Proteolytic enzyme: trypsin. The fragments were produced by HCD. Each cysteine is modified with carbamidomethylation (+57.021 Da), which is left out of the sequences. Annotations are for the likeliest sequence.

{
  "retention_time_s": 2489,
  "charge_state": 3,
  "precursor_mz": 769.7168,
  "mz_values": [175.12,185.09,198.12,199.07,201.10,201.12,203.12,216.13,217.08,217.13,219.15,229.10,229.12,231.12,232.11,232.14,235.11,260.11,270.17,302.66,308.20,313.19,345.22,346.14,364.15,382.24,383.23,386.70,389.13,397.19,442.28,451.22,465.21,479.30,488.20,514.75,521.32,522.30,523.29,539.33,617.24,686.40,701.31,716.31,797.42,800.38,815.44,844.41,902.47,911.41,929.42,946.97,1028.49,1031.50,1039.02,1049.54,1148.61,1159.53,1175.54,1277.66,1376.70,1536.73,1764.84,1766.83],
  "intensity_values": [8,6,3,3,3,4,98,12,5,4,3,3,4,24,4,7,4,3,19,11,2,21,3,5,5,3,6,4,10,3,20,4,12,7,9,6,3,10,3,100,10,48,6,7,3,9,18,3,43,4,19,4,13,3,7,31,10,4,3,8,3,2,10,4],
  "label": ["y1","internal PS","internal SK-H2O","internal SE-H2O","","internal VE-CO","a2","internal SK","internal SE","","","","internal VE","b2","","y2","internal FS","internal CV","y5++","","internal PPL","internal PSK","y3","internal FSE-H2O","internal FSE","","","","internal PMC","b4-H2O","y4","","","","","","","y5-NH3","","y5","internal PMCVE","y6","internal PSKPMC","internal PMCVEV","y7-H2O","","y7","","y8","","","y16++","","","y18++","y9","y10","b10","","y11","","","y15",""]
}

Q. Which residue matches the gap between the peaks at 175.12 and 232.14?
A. The difference is 57.02, which corresponds to glycine (G), residue mass 57.02.

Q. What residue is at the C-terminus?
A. It is arginine (R).

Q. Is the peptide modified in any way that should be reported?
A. No, none to report.

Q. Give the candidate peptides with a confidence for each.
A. MVPSKPMCVEVFSEFPPLGR [very high, 99%]

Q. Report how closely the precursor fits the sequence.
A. The error is +1.0 ppm relative to the theoretical m/z of 769.7160.